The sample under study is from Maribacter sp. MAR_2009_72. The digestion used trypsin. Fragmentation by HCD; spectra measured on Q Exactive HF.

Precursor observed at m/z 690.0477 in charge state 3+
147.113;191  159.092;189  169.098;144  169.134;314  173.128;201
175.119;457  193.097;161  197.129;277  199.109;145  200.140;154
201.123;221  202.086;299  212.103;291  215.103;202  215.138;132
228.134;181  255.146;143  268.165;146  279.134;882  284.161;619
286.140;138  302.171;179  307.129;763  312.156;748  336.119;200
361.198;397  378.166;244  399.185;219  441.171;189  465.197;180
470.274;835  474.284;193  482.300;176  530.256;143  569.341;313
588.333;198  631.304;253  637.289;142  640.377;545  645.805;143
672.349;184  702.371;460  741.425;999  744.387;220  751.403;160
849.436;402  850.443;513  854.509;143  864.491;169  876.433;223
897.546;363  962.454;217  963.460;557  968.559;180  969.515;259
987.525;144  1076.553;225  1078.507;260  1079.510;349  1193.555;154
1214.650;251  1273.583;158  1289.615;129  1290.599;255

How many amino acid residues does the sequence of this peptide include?
Length: 20 residues.

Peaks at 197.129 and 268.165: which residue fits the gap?
Observed difference: 71.036. Matching residue: alanine (A). Residue mass: 71.037.

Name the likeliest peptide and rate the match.
VPALTPSFSSLNITAVPTPR, probability 90%

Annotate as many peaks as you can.
* 169.134 = a2
* 175.119 = y1
* 197.129 = b2
* 255.146 = y2-NH3
* 268.165 = b3
* 286.140 = int TPS
* 470.274 = y4
* 482.300 = b5
* 569.341 = y5
* 640.377 = y6
* 741.425 = y7
* 854.509 = y8
* 968.559 = y9
* 969.515 = b10-H2O
* 987.525 = b10
* 1214.650 = b12

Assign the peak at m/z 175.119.
m/z 175.119 is due to y1, that is, the last residue (R), charge 1+.

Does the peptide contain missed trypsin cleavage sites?
None.